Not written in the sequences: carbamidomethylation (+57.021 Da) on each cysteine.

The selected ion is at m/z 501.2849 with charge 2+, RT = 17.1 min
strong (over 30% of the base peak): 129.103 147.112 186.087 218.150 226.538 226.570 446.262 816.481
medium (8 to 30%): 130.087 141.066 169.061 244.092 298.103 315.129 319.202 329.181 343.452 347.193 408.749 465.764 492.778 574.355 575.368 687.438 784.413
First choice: ANELKVEAK
Assignment confidence: almost certain, 99%
Lower-ranked matches: none close
PTMs: none
Elemental formula: C43H76N12O15
Matched intensity: 69%
Backbone bonds with an ion: 8 of 8
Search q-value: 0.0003
Organism: Fervidobacterium changbaicum
Cleavage: one end was not made by the enzyme
Fragment assignments: 129.10 is y1-H2O | 218.15 is y2 | 186.09 is b2 | 147.11 is y1 | 816.48 is y7 | 446.26 is y4 | 687.44 is y6 | 315.13 is b3 | 169.06 is b2-NH3 | 130.09 is y1-NH3 | 574.36 is y5 | 329.18 is y3-H2O | 347.19 is y3 | 492.78 is prec-NH3++ | 408.75 is y7++ | 784.41 is b7 | 465.76 is y8++ | 244.09 is internal-NE | 298.10 is b3-NH3

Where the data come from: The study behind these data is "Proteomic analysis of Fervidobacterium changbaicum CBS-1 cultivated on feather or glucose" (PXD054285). Taxon: Fervidobacterium changbaicum. Comparative shotgun proteomics of the thermophilic bacterium Fervidobacterium changbaicum CBS-1 grown anaerobically on chicken feather or glucose as sole carbon source. Cellular proteome and exoproteome were analysed to find enzymes involved in feather keratin degradation. Sample conditions: strain: CBS-1; genome: CP026721. The digesting enzyme was trypsin. Instrument for these spectra: Orbitrap Exploris 480.